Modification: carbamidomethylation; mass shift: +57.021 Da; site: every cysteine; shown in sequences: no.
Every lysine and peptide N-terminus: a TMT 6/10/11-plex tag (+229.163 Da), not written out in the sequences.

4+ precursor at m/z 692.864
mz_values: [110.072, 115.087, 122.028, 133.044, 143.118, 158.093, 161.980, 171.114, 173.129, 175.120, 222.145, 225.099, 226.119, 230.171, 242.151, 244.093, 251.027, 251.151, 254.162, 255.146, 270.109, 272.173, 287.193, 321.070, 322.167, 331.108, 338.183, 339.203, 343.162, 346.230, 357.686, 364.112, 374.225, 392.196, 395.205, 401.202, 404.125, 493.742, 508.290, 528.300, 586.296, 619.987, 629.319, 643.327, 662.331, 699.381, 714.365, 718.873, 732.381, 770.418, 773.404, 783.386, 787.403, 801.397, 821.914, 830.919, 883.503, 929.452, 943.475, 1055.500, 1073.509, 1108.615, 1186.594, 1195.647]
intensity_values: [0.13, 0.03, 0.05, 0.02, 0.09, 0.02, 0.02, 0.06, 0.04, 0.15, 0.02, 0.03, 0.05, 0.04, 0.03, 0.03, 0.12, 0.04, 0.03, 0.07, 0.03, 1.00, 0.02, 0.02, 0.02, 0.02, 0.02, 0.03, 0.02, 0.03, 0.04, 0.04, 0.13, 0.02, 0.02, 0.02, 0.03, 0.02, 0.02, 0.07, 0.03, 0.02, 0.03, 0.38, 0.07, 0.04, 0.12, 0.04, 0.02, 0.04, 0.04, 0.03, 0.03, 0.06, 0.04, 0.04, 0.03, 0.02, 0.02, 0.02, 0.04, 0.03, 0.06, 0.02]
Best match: GSPGN(+0.98)ASQGSIHLHSPQLALQADPR
ID confidence: 99%
Theoretical neutral mass: 2767.4204 Da
Explained intensity: 81%
Bond coverage: 19 of 24
Protein: Alpha-mannosidase 2 (Man2a1, P27046)
Protein positions: 89-113
Taxon: Mus musculus
Observed mass: 2767.427 Da
Labelled peaks:
* 110.07 = H immonium
* 158.09 = y1-NH3
* 175.12 = y1
* 225.10 = int HS
* 226.12 = int PQ
* 230.17 = cleaved tag
* 242.15 = int QL
* 244.09 = int GN(+0.98)A
* 251.15 = int IH
* 254.16 = y2-H2O
* 255.15 = y2-NH3
* 270.11 = int PGN(+0.98)
* 272.17 = y2
* 287.19 = b1
* 338.18 = int SIH
* 339.20 = int PQL
* 346.23 = a2
* 374.23 = b2
* 395.21 = int GSIH
* 528.30 = b4
* 586.30 = y5
* 629.32 = b17 3+
* 643.33 = b5
* 662.33 = b12 2+
* 699.38 = y6
* 714.37 = b6
* 718.87 = b13 2+
* 770.42 = y7
* 773.40 = a7
* 783.39 = b7-H2O
* 787.40 = b14 2+
* 801.40 = b7
* 821.91 = b15-H2O 2+
* 830.92 = b15 2+
* 883.50 = y8
* 929.45 = b8
* 943.48 = b17 2+
* 1055.50 = b10-H2O
* 1073.51 = b10
* 1108.62 = y10
* 1186.59 = b11
* 1195.65 = y11

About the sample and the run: Taxon: Mus musculus. The sample: strain: C57BL/6J; material: pancreatic islets.